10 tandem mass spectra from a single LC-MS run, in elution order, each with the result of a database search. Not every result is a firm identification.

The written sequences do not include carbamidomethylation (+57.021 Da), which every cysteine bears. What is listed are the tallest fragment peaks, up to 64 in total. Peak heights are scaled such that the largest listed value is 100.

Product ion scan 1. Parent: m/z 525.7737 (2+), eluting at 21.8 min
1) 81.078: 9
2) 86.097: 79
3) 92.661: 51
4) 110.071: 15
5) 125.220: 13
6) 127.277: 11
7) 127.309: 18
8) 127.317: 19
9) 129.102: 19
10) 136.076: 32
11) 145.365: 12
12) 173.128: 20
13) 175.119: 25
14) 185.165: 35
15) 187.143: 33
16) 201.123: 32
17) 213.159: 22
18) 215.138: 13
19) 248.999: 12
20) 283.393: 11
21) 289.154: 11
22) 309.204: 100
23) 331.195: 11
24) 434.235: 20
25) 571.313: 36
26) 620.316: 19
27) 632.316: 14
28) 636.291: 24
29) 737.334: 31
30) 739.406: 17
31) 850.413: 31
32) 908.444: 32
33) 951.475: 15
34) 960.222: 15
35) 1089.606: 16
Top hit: VTITRDTSAS - leaning, 75%; else other - doubtful, 25%
Observed mass: 1049.533 Da
Annotated peaks:
imm. L/I	86.097
a2	173.128
b2	201.123
y6	636.291
y7	737.334
y8	850.413
y9	951.475

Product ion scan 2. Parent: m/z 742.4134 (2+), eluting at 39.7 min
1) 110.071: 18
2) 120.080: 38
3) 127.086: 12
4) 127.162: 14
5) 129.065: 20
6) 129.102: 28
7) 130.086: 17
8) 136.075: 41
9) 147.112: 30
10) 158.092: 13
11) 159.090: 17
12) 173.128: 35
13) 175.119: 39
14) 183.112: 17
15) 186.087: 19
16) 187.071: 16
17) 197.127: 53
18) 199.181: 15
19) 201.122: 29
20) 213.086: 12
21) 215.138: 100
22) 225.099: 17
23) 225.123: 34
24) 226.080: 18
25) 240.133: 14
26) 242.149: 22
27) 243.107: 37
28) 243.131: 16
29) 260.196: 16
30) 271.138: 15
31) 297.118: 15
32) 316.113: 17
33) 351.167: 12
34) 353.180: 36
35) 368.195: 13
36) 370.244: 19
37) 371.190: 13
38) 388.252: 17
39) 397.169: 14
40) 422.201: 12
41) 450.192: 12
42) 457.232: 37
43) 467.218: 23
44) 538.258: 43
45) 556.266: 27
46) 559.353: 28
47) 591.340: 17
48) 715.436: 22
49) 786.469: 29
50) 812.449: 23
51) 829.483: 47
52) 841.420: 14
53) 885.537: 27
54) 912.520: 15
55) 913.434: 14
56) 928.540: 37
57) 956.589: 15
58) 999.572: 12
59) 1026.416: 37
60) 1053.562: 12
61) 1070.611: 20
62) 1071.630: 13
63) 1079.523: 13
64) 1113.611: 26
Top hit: EIQNAVNGVK(carb)QIK - fairly confident, 90%
Elemental formula: C63H110N20O21
Theoretical neutral mass: 1482.8154 Da
Explained intensity: 43%
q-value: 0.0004
Observed mass: 1482.812 Da
Annotated peaks:
y1-H2O	129.102
y1-NH3	130.086
y1	147.112
a2	215.138
b2-H2O	225.123
b2	243.131
y2	260.196
VNG internal	271.138
b3-H2O	353.180
y3-H2O	370.244
b3	371.190
y3	388.252
b4-H2O	467.218
b5-H2O	538.258
b5	556.266
y4	559.353
y6	715.436
y7-NH3	812.449
y7	829.483
y8	928.540
y9	999.572
b10-NH3	1079.523
y10	1113.611

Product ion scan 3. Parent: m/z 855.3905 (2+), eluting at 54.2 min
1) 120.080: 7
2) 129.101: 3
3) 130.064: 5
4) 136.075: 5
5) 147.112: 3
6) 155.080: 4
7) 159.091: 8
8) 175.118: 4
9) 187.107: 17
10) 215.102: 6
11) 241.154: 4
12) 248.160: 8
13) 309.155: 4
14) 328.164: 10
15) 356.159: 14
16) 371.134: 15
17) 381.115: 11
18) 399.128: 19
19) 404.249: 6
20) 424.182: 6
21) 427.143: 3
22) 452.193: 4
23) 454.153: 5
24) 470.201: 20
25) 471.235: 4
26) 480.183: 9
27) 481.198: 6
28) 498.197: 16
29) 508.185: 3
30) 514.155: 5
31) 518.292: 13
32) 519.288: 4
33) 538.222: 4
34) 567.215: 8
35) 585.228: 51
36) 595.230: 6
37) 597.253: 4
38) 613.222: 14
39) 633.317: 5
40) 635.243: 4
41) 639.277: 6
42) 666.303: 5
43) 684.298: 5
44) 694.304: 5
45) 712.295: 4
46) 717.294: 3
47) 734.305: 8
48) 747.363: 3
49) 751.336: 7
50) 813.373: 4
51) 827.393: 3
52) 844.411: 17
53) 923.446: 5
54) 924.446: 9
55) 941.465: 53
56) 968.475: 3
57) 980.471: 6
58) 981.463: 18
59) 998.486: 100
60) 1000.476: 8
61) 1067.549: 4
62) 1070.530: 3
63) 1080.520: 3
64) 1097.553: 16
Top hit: DVN(-nh3)DWVGPPNDNGVTK - leaning, 70%; else other - doubtful, 30%
Observed mass: 1708.766 Da
Annotated peaks:
y1-H2O	129.101
y1	147.112
GP internal	155.080
imm. W	159.091
a2	187.107
b2	215.102
y2	248.160
PPN internal	309.155
N(-nh3)DW internal	399.128
y4	404.249
PPND internal	424.182
b4	427.143
y9(2+)	471.235
VN(-nh3)DW internal	498.197
y5	518.292
PPNDN internal	538.222
a5	585.228
b5	613.222
y6	633.317
a6	684.298
b6	712.295
y7	747.363
y8-NH3	827.393
y8	844.411
y9-H2O	923.446
y9-NH3	924.446
y9	941.465
y10-H2O	980.471
y10-NH3	981.463
y10	998.486
y11-NH3	1080.520
y11	1097.553

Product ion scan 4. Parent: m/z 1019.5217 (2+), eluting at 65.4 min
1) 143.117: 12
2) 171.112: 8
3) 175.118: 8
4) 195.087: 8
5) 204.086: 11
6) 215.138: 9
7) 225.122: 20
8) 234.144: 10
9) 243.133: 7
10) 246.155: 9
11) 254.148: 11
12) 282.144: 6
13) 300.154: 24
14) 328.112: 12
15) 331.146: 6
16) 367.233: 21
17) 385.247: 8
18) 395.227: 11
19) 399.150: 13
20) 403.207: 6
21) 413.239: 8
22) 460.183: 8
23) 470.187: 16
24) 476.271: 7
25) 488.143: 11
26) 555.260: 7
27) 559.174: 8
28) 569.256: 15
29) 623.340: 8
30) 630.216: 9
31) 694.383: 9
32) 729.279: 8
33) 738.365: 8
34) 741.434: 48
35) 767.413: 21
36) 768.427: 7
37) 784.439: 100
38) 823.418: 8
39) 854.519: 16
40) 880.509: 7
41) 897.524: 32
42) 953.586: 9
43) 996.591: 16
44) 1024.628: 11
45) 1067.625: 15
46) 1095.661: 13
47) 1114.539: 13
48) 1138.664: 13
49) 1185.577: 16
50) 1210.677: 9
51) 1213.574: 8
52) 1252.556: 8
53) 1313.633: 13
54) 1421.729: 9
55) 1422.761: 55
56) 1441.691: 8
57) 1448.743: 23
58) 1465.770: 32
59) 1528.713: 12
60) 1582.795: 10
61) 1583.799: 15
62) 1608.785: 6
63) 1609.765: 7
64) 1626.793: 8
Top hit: ELGICPDDAAVIPIK(carb)NNR - fairly confident, 90%
Elemental formula: C86H144N26O29S
Theoretical neutral mass: 2037.0313 Da
Explained intensity: 50%
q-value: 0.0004
Observed mass: 2037.029 Da
Annotated peaks:
LG-CO internal	143.117
LG internal	171.112
y1	175.118
a2	215.138
b2-H2O	225.122
b2	243.133
b3-H2O	282.144
b3	300.154
PDD internal	328.112
b4-H2O	395.227
PDDA internal	399.150
y3	403.207
b4	413.239
PDDAA internal	470.187
CPDD internal	488.143
b5-H2O	555.260
PDDAAV internal	569.256
y6-NH3	767.413
y6	784.439
y7	897.524
y8	996.591
y9	1067.625
y10	1138.664
y13-NH3	1448.743
y13	1465.770
y14-NH3	1608.785

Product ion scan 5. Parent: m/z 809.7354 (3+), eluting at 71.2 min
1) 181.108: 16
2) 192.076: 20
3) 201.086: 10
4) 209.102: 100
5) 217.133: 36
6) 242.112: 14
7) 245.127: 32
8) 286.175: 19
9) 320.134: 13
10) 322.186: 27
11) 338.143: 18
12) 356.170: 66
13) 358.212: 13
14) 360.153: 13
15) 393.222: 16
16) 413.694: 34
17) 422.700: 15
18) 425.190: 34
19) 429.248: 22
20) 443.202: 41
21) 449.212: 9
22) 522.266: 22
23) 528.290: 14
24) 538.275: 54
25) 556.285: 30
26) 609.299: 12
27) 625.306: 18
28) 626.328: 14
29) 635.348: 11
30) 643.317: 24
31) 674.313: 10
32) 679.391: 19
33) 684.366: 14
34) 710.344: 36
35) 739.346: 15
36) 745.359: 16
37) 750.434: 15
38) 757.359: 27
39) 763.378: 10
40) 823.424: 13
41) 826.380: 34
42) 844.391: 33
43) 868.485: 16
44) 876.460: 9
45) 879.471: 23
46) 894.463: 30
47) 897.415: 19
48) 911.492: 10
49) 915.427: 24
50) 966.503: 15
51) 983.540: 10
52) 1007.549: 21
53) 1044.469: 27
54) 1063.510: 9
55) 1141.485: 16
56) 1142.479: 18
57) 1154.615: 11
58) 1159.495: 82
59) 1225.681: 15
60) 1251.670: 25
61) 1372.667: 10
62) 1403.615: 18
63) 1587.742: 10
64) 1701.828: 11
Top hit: AHFSISNSAEDPFIAIHAESK(carb)L - fairly confident, 90%
Elemental formula: C108H163N29O35
Theoretical neutral mass: 2426.1866 Da
Explained intensity: 81%
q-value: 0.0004
Observed mass: 2426.184 Da
Annotated peaks:
a2	181.108
AE internal	201.086
b2	209.102
PF-CO internal	217.133
PF internal	245.127
y2-NH3	286.175
HAE-H2O internal	320.134
AIH internal	322.186
HAE internal	338.143
b3	356.170
PFI internal	358.212
DPF internal	360.153
AIHA internal	393.222
b8-H2O(2+)	413.694
b8(2+)	422.700
b4-H2O	425.190
PFIA internal	429.248
b4	443.202
b9-H2O(2+)	449.212
a5	528.290
b5-H2O	538.275
b5	556.285
b6-H2O	625.306
b6	643.317
PFIAIH internal	679.391
y6-NH3	710.344
b7-H2O	739.346
b7	757.359
y7-NH3	823.424
b8-H2O	826.380
b8	844.391
y8-NH3	894.463
b9-H2O	897.415
y8	911.492
b9	915.427
y9-NH3	1007.549
b10	1044.469
b11-H2O	1141.485
b11-NH3	1142.479
y10-NH3	1154.615
b11	1159.495
y11-NH3	1251.670
b13	1403.615
b15	1587.742

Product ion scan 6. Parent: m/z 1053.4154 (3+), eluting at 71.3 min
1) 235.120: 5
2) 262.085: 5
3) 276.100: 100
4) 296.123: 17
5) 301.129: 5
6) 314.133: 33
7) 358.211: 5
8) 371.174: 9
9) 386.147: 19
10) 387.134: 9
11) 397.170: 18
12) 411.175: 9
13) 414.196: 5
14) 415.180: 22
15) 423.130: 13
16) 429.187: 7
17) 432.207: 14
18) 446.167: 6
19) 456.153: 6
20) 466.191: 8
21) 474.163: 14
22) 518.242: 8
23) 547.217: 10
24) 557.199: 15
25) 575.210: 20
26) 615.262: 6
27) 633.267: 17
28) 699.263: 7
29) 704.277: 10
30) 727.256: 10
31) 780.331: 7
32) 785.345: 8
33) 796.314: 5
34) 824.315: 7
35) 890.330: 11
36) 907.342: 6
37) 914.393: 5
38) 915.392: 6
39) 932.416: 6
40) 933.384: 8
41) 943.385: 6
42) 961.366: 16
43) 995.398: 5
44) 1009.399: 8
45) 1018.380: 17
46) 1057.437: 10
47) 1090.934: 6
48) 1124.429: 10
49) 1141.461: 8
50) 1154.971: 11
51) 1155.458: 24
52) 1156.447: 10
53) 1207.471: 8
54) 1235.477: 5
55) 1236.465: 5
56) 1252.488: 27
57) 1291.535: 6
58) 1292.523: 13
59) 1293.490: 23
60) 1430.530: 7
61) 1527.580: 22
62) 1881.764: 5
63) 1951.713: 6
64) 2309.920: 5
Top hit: TPDTCPLFCDFYNPHGGCEWHYQPC - confident, 99%
Elemental formula: C139H184N36O42S4
Theoretical neutral mass: 3157.2252 Da
Explained intensity: 59%
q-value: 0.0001
Observed mass: 3157.224 Da
Annotated peaks:
PH internal	235.120
TC internal	262.085
y2	276.100
b3-H2O	296.123
HY internal	301.129
b3	314.133
PLF internal	358.211
CPL internal	371.174
y3-H2O	386.147
y3-NH3	387.134
b4-H2O	397.170
b4	415.180
FCD internal	423.130
HYQ internal	429.187
PDTC internal	474.163
CPLF internal	518.242
a5	547.217
b5-H2O	557.199
b5	575.210
WHYQ internal	615.262
PLFCD internal	633.267
y5	704.277
PLFCDF internal	780.331
b7	785.345
b8	932.416
b15(2+)	933.384
b10	1207.471
y19-NH3(2+)	1235.477
y20(2+)	1292.523
y11	1430.530
y12	1527.580

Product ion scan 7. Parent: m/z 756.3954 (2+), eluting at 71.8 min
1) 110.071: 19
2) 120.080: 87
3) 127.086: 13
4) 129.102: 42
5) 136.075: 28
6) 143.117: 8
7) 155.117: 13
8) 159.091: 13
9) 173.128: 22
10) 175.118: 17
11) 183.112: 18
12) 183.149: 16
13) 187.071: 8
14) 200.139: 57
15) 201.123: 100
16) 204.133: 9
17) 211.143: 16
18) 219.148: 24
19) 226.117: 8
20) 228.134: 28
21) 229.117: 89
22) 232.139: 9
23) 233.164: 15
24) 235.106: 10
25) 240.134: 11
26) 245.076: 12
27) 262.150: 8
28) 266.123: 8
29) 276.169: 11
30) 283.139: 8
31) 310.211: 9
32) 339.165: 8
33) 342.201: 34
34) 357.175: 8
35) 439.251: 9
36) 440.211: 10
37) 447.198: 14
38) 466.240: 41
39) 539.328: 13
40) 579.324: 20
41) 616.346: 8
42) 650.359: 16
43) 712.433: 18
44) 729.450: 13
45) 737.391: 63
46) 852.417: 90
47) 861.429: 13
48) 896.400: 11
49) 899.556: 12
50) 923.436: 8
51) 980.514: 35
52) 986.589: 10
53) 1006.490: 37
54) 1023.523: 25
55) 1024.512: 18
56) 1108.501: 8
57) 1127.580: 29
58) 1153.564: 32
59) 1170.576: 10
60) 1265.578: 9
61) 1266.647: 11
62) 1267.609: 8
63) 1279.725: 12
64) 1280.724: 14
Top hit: DLLFK(carb)DSAIGFSR - fairly confident, 90%
Elemental formula: C68H106N18O21
Theoretical neutral mass: 1510.7780 Da
Explained intensity: 49%
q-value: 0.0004
Observed mass: 1510.776 Da
Annotated peaks:
imm. F	120.080
y1	175.118
a2	201.123
b2	229.117
FS internal	235.106
y2	262.150
b3	342.201
y4	466.240
y5	579.324
y6	650.359
y7	737.391
y8	852.417
y9-NH3	1006.490
y9	1023.523
y10-NH3	1153.564
y10	1170.576
y11-NH3	1266.647

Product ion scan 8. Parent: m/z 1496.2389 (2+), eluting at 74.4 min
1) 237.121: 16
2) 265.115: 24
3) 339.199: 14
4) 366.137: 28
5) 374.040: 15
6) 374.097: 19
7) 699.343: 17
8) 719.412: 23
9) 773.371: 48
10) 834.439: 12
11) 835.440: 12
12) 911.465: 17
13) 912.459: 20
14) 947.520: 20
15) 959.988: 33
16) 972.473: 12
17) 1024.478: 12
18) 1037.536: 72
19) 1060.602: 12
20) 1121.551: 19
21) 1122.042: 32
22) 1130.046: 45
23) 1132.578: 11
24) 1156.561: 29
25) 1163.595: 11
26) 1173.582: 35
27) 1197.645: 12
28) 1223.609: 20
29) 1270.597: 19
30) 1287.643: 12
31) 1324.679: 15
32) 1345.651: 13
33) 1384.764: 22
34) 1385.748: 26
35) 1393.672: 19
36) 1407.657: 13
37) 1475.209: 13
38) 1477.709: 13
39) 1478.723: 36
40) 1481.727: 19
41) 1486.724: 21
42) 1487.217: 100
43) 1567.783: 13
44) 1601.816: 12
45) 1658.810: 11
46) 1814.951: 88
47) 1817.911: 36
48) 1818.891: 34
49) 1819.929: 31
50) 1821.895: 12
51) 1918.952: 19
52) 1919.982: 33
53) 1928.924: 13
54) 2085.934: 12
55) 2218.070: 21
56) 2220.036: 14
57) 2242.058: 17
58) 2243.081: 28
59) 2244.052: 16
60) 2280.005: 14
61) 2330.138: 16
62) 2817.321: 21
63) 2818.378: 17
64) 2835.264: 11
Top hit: GFGGVQVSPPN(deam)ENVAIHNPFRPWWER - tentative, 45%; else GFGGVQ(deam)VSPPNENVAIHNPFRPWWER - doubtful, 25%; else other - doubtful, 30%
Positional isomers that this scan does not fully resolve.
Observed mass: 2990.463 Da
Annotated peaks, taking the likeliest candidate:
y5	773.371
y14(2+)	911.465
y6-NH3	912.459
b11-NH3	1024.478
y18-H2O(2+)	1121.551
y18-NH3(2+)	1122.042
y8-NH3	1156.561
y8	1173.582
y20(2+)	1223.609
y9-NH3	1270.597
y9	1287.643
y10-NH3	1407.657
parent-H2O(2+)	1487.217
b16	1567.783
b18	1818.891
y14	1821.895
y18-H2O	2242.058
y18-NH3	2243.081
y19-NH3	2330.138
b25	2817.321

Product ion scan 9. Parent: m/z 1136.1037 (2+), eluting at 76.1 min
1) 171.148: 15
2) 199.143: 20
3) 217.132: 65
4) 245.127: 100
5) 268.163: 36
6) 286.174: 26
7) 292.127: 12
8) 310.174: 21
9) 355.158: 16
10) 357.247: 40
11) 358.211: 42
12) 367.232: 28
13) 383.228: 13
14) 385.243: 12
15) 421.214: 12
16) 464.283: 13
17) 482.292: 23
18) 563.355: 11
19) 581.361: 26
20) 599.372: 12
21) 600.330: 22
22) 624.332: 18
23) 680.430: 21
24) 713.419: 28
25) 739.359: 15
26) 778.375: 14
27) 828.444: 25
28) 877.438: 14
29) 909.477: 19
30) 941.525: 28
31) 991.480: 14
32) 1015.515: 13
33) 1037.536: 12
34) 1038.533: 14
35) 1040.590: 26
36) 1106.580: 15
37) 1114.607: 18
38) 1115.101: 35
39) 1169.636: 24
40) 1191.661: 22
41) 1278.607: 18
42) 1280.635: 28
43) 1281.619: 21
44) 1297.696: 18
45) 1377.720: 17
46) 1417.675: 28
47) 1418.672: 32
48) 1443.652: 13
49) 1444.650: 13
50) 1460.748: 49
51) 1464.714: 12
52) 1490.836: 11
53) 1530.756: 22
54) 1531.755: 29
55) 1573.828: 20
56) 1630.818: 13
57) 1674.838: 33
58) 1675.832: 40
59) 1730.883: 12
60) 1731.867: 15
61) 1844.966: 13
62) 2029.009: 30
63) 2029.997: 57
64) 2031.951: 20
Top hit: none found
Observed mass: 2270.193 Da

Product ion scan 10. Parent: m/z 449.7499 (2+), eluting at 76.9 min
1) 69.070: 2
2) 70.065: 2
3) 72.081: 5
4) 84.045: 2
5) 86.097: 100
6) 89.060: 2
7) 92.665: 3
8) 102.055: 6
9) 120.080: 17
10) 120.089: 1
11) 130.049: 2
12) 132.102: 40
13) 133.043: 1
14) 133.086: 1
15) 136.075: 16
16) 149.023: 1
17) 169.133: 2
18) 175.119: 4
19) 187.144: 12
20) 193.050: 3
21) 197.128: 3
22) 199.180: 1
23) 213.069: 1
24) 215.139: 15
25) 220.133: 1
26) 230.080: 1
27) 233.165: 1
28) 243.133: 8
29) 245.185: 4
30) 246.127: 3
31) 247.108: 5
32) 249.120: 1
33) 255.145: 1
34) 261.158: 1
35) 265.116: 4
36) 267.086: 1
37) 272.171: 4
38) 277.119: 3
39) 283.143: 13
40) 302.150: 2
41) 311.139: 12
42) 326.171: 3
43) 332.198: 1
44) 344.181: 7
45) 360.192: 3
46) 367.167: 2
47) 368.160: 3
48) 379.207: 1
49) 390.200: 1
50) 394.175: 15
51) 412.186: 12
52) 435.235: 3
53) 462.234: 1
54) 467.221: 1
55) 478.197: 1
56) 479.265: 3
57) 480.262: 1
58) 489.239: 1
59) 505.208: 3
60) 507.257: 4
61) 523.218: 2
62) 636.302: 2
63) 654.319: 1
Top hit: FYTIEIL - leaning, 80%; else other - doubtful, 20%
Observed mass: 897.485 Da
Annotated peaks:
imm. E-H2O	84.045
imm. L/I	86.097
imm. E	102.055
imm. F	120.080
y1	132.102
imm. Y	136.075
TI-CO internal	187.144
TI-H2O internal	197.128
TI internal	215.139
IE internal	243.133
y2	245.185
YT-H2O internal	247.108
YT internal	265.116
a2	283.143
b2	311.139
TIE-H2O internal	326.171
TIE internal	344.181
b3-H2O	394.175
b3	412.186
b4-H2O	507.257
b5-H2O	636.302
b5	654.319

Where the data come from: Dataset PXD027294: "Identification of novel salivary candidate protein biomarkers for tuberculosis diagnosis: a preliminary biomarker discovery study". The analysed material came from Homo sapiens. Experimental condition: material: saliva. The peptides result from digestion with trypsin. The fragmentation method was HCD, and the measurements were made on Q Exactive.